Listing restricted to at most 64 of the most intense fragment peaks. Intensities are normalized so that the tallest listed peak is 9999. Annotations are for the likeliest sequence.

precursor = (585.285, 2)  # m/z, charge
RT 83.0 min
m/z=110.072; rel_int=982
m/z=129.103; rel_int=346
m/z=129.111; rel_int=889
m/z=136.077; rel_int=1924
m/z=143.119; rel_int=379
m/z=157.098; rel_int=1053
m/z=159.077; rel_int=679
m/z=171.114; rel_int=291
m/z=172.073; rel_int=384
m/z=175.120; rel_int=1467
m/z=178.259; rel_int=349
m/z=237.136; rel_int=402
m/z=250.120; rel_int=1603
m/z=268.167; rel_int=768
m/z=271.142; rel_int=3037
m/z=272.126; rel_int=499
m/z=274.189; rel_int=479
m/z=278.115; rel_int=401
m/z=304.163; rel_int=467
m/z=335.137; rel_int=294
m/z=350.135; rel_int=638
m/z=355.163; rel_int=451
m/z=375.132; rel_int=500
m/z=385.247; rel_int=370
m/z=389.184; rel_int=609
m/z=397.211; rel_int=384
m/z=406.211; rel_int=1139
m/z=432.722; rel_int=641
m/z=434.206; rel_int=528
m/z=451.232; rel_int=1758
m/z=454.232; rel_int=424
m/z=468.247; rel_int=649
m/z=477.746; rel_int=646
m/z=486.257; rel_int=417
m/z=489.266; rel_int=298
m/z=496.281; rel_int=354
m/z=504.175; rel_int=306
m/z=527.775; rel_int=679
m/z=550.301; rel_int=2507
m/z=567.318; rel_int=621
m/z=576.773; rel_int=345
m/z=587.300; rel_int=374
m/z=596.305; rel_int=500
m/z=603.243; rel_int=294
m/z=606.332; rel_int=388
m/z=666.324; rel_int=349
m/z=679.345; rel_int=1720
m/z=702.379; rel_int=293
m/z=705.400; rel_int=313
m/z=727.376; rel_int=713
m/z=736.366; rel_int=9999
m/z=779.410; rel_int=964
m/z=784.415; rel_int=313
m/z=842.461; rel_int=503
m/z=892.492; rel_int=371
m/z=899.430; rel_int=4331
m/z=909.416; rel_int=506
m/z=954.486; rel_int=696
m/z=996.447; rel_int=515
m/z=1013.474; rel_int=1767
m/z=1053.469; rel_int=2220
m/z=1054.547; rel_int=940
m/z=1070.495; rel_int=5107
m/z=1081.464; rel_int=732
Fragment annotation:
175.12 → y1
304.16 → y2
451.23 → y3
550.30 → y4
679.35 → y5
736.37 → y6
899.43 → y7
1013.47 → y8
1070.50 → y9
157.10 → b2
271.14 → b3
434.21 → b4
996.45 → y8-17
1053.47 → y9-17
603.24 → b6-17
129.10 → a2
406.21 → a4
576.77 → prec-17(2+)
172.07 → int. GN
250.12 → int. NY-28
278.12 → int. NY
335.14 → int. GNY
350.14 → int. YGE
136.08 → Y immonium
Sequences that fit: {"VGNYGEVFER": "99%"}
Mods: none; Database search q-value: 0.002; Protein's organism: Rhizobium etli; Measured neutral mass: 1168.555 Da; Residues the ladder does not order: none

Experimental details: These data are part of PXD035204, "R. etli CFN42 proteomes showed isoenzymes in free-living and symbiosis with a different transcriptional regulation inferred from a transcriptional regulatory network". Organism: Rhizobium etli CFN 42. The sample: strain: CFN42; material: bacteroids from root nodules; setting: symbiosis with Phaseolus vulgaris; time: 18 days post-inoculation. Protease: trypsin. Fragmentation was carried out by HCD, with LTQ as the instrument.